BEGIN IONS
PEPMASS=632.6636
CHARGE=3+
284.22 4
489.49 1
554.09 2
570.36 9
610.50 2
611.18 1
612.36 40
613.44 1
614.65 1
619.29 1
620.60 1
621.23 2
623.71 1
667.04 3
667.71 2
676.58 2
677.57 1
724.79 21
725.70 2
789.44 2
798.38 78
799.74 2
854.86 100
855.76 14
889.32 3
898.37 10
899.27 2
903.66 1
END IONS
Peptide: TSLFDLLESTLTYQHK
Posterior probability: 0.99
Could also be: none close
Modifications: none
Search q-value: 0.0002
Organism: Selaginella moellendorffii
Order not fixed by the main ion series: L7-T10, L11-K16
Fragment annotation: y6 at 789.44, y10^2 at 610.50, y11^2 at 667.04, y12^2 at 724.79, y13^2 at 798.38, y14^2 at 854.86, y14^3 at 570.36, y15^2 at 898.37

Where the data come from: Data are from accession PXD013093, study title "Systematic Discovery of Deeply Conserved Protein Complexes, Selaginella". The sample comes from Selaginella moellendorffii. The sample: run type: fraction series; material: green tissue; extract: native protein extract, size exclusion chromatography; fraction: SEC fraction 23. Enzymatic digestion was performed using trypsin. The data come from Orbitrap Fusion Lumos. Fragment m/z values are accurate only to about 0.5.